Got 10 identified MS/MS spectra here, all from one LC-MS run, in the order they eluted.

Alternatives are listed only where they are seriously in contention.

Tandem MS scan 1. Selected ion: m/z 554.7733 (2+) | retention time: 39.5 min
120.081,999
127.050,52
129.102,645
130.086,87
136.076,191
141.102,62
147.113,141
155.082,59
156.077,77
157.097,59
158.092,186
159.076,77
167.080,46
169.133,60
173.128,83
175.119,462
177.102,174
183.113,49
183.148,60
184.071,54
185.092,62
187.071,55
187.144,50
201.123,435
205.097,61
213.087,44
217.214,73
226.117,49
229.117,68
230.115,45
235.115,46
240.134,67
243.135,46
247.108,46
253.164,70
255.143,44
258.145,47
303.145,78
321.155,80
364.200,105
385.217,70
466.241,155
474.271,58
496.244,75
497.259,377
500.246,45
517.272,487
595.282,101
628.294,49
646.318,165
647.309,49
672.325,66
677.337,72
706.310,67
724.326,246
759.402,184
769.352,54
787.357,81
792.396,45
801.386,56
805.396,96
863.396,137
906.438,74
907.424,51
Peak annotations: {"175.119": "y1", "466.241": "y4", "595.282": "y5", "724.326": "y6", "497.259": "y8++", "229.117": "b2", "385.217": "b3", "787.357": "b7", "158.092": "y1-NH3", "706.310": "y6-H2O", "863.396": "y7-NH3", "769.352": "b7-H2O", "201.123": "a2", "159.076": "int. EG-CO", "187.071": "int. EG", "120.081": "Imm-F"}
Top candidate: DIREEGSFR, confident, 99%
Elemental formula: C46H73N15O17
Precursor mass error: +1.0 ppm
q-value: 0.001

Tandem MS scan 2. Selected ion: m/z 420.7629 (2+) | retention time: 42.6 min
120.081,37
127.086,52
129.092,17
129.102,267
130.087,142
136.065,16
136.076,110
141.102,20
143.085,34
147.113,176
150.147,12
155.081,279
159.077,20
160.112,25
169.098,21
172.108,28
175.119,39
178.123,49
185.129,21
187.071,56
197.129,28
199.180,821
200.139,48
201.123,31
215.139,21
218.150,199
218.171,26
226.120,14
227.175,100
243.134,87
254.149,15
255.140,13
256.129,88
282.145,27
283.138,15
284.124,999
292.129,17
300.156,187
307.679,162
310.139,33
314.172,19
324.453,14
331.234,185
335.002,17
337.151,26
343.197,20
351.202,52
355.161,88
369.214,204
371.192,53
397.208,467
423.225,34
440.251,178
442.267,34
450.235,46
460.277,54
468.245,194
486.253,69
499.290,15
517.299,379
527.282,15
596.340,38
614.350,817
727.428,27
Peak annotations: {"147.113": "y1", "218.150": "y2", "460.277": "y4", "517.299": "y5", "614.350": "y6", "307.679": "y6++", "727.428": "y7", "227.175": "b2", "129.102": "y1-H2O", "130.087": "y1-NH3", "200.139": "y2-H2O", "201.123": "y2-NH3", "442.267": "y4-H2O", "499.290": "y5-H2O", "596.340": "y6-H2O", "199.180": "a2", "127.086": "int. PG-CO", "155.081": "int. PG", "215.139": "int. IE-CO", "243.134": "int. IE", "282.145": "int. GIE-H2O", "300.156": "int. GIE", "314.172": "int. IEA", "371.192": "int. GIEA", "397.208": "int. PGIE", "468.245": "int. PGIEA"}
Top candidate: LLPGIEAK, probable, 85%; alternatively LLPGEIAK, unlikely, 5%
Two adjacent residues could be the other way round.
Elemental formula: C39H69N9O11
Precursor mass error: -0.5 ppm
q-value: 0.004
Source protein: AMP-binding enzyme (ABL_08540, A0A100IR92)

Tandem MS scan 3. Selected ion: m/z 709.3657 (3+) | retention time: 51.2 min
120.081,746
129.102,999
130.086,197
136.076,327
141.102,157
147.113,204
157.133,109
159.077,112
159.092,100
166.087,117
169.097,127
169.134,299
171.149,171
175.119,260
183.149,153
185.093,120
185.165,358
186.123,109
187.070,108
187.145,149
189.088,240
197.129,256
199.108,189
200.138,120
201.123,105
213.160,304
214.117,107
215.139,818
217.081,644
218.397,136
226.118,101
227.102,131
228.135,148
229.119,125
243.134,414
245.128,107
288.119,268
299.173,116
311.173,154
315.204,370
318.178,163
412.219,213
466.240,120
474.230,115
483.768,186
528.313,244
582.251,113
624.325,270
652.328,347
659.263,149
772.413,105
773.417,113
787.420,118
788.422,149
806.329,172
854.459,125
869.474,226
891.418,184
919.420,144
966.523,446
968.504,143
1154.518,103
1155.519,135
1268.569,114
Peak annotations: {"147.113": "y1", "315.204": "y3", "772.413": "y8", "869.474": "y9", "966.523": "y10", "483.768": "y10++", "659.263": "b6", "806.329": "b7", "919.420": "b8", "129.102": "y1-H2O", "130.086": "y1-NH3", "200.138": "y2-H2O", "201.123": "y2-NH3", "226.118": "b2-H2O", "227.102": "b2-NH3", "891.418": "a8", "288.119": "int. TGE", "120.081": "Imm-F"}
Top candidate: DKDGNEFLLQPPTGEGLPAK, probable, 90%
Elemental formula: C94H148N24O32
Precursor mass error: +2.9 ppm
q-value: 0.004

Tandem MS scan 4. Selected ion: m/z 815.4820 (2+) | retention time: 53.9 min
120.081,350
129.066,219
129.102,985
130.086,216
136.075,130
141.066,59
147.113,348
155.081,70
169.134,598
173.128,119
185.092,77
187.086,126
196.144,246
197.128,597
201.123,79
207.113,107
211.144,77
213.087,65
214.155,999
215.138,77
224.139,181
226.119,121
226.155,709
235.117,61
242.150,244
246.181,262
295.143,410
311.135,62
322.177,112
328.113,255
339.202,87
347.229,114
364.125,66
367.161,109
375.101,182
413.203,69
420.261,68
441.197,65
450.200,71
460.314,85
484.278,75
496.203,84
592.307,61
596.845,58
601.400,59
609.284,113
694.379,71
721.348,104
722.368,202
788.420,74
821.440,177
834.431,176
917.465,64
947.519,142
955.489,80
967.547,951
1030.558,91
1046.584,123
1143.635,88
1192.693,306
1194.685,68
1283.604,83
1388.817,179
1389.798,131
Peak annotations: {"147.113": "y1", "246.181": "y2", "967.547": "y9", "484.278": "y9++", "1192.693": "y11", "596.845": "y11++", "1388.817": "y13", "242.150": "b2", "339.202": "b3", "129.102": "y1-H2O", "130.086": "y1-NH3", "224.139": "b2-H2O", "322.177": "b3-NH3", "420.261": "b4-H2O", "214.155": "a2", "367.161": "int. PGPD", "496.203": "int. PGPDE", "592.307": "int. PKPGPD", "609.284": "int. PGPDEI"}
Top candidate: QIPVPKPGPDEILVK, confident, 99%
Elemental formula: C76H128N18O21
Precursor mass error: -0.4 ppm
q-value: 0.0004

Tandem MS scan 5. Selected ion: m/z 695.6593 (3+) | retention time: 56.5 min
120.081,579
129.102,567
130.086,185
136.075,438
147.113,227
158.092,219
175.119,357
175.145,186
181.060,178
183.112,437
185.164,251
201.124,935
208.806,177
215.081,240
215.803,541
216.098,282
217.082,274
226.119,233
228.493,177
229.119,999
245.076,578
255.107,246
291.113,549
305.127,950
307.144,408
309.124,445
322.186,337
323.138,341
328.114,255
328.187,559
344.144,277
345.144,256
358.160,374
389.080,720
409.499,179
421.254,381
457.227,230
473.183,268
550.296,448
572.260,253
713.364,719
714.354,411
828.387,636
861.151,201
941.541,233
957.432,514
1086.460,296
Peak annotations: {"175.119": "y1", "322.186": "y2", "421.254": "y3", "550.296": "y4", "713.364": "y5", "828.387": "y6", "957.432": "y7", "1086.460": "y8", "229.119": "b2", "328.187": "b3", "158.092": "y1-NH3", "201.124": "a2", "216.098": "int. SQ", "217.082": "int. DE-CO", "245.076": "int. DE", "344.144": "int. DEV", "358.160": "int. IDE", "457.227": "int. VIDE", "120.081": "Imm-F", "136.075": "Imm-Y"}
Top candidate: EVVIDEVSQEEDYEVFR, confident, 99%
Elemental formula: C91H137N21O35
Precursor mass error: -1.2 ppm
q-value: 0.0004

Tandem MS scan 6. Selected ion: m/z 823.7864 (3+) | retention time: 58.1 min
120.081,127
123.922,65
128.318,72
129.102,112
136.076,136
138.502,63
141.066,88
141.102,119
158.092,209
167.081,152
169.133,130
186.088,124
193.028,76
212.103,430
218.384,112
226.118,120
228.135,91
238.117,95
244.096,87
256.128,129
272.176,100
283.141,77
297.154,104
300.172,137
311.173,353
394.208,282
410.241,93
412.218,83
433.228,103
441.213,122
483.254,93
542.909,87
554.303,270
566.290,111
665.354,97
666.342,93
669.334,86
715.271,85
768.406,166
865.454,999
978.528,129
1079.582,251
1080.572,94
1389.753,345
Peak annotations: {"669.334": "y5", "768.406": "y6", "865.454": "y7", "433.228": "y7++", "978.528": "y8", "1079.582": "y9", "1389.753": "y12", "186.088": "b2", "283.141": "b3", "441.213": "b5", "554.303": "b6", "158.092": "a2", "212.103": "int. PN", "228.135": "int. LN", "256.128": "int. APS", "311.173": "int. VPN", "410.241": "int. VPNV", "412.218": "int. PNVT", "483.254": "int. PSALN"}
Top candidate: NAPSALNTVIVPNVTLPVDLHER, probable, 90%
Elemental formula: C109H181N31O34
Precursor mass error: -0.5 ppm
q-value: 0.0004

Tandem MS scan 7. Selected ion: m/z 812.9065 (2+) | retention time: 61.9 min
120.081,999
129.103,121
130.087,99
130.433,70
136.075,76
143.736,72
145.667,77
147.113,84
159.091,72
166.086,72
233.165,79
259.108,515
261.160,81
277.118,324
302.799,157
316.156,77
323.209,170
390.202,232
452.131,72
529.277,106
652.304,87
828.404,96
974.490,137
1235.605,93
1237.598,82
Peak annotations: {"147.113": "y1", "652.304": "y6", "974.490": "y9", "1235.605": "y12", "277.118": "b2", "390.202": "b3", "129.103": "y1-H2O", "130.087": "y1-NH3", "259.108": "b2-H2O", "233.165": "int. FL-CO", "261.160": "int. FL", "323.209": "int. PPK", "120.081": "Imm-F"}
Top candidate: [Acetyl]-SFLFGGPPKMSSAEK, probable, 90%
Elemental formula: C74H113N17O22S
Precursor mass error: +1.1 ppm
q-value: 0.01
Source protein: Mitochondrial import inner membrane translocase subunit tim10 (tim10, Q4WJX5)

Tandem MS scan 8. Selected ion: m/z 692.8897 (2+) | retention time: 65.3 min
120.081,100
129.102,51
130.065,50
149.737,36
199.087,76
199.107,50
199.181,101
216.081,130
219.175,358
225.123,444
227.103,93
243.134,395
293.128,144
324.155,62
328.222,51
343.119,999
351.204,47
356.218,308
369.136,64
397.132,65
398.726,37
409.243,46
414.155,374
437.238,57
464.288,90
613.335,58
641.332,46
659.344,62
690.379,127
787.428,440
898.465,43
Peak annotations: {"351.204": "y3", "464.288": "y4", "690.379": "y6", "787.428": "y7", "243.134": "b2", "356.218": "b3", "129.102": "y1-H2O", "898.465": "y8-H2O", "225.123": "b2-H2O", "328.222": "a3", "199.107": "int. EP-CO", "227.103": "int. EP", "324.155": "int. EPP", "437.238": "int. LEPP", "641.332": "int. PPELGF", "120.081": "Imm-F"}
Top candidate: [Acetyl]-SILLEPPELGFK, probable, 95%
Elemental formula: C66H105N13O19
Precursor mass error: -0.1 ppm

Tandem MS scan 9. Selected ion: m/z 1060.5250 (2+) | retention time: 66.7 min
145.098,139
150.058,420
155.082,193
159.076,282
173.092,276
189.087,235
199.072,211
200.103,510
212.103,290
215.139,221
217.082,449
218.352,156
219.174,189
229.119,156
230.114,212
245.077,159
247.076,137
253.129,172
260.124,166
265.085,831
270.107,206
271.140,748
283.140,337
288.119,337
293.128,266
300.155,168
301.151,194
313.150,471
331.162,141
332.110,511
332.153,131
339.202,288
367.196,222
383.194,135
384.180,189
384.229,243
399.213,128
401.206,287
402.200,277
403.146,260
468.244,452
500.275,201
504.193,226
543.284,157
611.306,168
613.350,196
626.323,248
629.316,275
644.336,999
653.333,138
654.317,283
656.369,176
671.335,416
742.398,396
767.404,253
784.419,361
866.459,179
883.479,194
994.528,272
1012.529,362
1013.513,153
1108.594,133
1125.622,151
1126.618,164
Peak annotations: {"150.058": "y1", "265.085": "y2", "200.103": "b2", "271.140": "b3", "384.229": "b4", "671.335": "b7", "784.419": "b8", "883.479": "b9", "1012.529": "b10", "1125.622": "b11", "247.076": "y2-H2O", "253.129": "b3-H2O", "367.196": "b4-NH3", "468.244": "b5-NH3", "866.459": "b9-NH3", "994.528": "b10-H2O", "1108.594": "b11-NH3", "212.103": "int. TGA-H2O", "230.114": "int. TGA", "260.124": "int. TAS", "270.107": "int. TGE-H2O", "288.119": "int. TGE", "300.155": "int. GEL", "301.151": "int. GATA", "331.162": "int. TGAT", "332.110": "int. SED", "401.206": "int. ITGE", "403.146": "int. ASED", "1126.618": "b11 M+1"}
Top candidate: QAAITGELVEIITGATASEDM, confident, 99%
Elemental formula: C89H150N22O35S
Precursor mass error: -0.0 ppm
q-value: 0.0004

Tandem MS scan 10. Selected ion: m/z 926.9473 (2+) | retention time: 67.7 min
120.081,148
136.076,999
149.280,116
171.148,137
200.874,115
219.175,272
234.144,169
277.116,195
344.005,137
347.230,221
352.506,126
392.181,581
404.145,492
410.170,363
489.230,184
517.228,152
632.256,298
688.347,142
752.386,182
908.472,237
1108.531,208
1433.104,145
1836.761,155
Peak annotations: {"234.144": "y2", "347.230": "y3", "752.386": "y6", "908.472": "y8", "404.145": "b3", "517.228": "b4", "632.256": "b5", "277.116": "int. FE", "392.181": "int. YLD", "120.081": "Imm-F", "136.076": "Imm-Y"}
Top candidate: [Gln->pyro-Glu]-QEYLDLAEGVFEELSK, confident, 99%
Elemental formula: C84H125N17O30
Precursor mass error: +1.2 ppm
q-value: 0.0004

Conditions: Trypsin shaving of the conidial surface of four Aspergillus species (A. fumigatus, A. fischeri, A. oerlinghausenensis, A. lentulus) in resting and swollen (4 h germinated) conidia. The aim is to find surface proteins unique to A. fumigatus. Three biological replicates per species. Experimental condition: material: conidial surface peptides (trypsin shaving); medium: potato dextrose agar. The digesting enzyme was trypsin. Instrument: Q Exactive HF.